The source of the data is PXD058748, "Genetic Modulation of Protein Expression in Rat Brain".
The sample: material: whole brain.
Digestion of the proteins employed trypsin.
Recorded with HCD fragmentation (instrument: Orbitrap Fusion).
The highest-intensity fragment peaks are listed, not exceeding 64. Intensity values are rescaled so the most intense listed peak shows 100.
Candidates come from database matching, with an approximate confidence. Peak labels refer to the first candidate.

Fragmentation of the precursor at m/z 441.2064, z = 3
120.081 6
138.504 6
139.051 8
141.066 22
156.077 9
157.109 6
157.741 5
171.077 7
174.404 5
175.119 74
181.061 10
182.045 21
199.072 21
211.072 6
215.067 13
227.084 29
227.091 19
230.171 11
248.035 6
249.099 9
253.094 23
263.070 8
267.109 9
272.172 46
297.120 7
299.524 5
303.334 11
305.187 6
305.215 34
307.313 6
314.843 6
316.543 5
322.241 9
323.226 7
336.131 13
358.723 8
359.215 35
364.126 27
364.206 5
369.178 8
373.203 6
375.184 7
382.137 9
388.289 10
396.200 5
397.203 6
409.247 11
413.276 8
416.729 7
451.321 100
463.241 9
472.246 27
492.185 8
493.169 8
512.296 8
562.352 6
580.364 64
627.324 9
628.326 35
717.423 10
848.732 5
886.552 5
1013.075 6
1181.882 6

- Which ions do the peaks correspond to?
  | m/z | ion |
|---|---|
| 451.321 | y1 |
| 580.364 | y2 |
| 359.215 | y3^2 |
| 305.215 | cleaved tag |
| 364.126 | int. DHE-18 |
| 472.246 | y5-17^2 |
| 215.067 | b2 |
| 717.423 | y3 |
| 382.137 | int. DHE |
| 416.729 | y4^2 |
| 562.352 | y2-18 |

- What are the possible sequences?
  (ac)-GDM(ox)QDHEK(tmtpro)
Reliability: very high

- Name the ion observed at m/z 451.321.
  m/z 451.321 represents y1, namely the last residue (K), charge 1+.

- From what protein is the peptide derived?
  Band 3 anion transport protein (Slc4a1, P23562), residues 2 to 9.

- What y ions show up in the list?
  y1, y2, y3 and y4.

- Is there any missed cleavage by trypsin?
  No site was missed.